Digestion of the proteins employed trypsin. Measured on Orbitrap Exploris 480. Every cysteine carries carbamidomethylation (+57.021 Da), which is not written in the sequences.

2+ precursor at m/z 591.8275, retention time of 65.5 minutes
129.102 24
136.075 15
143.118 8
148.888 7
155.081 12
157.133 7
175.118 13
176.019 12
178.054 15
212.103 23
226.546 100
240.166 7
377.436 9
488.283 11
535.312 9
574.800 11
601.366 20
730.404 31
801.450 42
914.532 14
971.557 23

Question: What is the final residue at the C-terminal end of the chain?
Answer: Arginine [R].

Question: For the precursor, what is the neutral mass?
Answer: The m/z less the proton mass (1.00728), all multiplied by 2, is 1181.640 Da.

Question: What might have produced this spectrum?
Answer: NPGLAEIIAER
Posterior probability: 99%

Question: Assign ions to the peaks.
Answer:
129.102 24 unknown
136.075 15 unknown
143.118 8 unknown
148.888 7 unknown
155.081 12 internal PG
157.133 7 unknown
175.118 13 y1
176.019 12 unknown
178.054 15 unknown
212.103 23 b2
226.546 100 unknown
240.166 7 unknown
377.436 9 unknown
488.283 11 y4
535.312 9 unknown
574.800 11 unknown
601.366 20 y5
730.404 31 y6
801.450 42 y7
914.532 14 y8
971.557 23 y9